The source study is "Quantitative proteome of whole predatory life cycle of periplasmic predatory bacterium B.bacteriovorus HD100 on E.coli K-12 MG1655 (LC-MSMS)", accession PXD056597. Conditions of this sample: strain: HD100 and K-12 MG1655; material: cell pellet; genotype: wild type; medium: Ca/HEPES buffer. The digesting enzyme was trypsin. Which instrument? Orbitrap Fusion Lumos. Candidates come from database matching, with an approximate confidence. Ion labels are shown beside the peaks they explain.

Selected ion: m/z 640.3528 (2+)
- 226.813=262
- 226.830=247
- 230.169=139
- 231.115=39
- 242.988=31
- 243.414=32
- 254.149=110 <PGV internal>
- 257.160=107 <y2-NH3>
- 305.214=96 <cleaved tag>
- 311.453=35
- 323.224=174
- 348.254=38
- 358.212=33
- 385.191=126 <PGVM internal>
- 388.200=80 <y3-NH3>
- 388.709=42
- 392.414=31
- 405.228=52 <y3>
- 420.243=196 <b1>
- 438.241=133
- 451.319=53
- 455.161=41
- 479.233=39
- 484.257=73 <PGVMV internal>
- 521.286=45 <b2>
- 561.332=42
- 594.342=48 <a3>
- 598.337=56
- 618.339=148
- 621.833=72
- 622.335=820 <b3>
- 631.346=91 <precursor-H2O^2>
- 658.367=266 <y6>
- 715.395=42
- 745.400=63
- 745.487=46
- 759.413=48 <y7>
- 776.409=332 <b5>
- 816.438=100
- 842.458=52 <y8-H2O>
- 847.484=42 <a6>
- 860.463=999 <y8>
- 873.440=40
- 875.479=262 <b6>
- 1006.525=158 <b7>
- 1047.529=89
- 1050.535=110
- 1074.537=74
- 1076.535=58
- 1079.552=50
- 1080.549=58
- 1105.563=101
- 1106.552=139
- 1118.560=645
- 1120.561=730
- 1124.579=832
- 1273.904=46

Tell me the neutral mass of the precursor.
1278.691 Da, found by subtracting 1.00728 from the m/z and multiplying the difference by 2.

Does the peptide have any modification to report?
Yes, modified as follows: a TMTpro tag on the N-terminus.

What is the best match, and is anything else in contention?
(+304.21)-DTTPGVMVR [99%]

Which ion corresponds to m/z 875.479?
That peak, m/z 875.479, is b6: the first 6 residues (DTTPGV), charge 1+.

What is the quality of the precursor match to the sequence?
With a calculated m/z of 640.3536, the error comes to -1.3 ppm.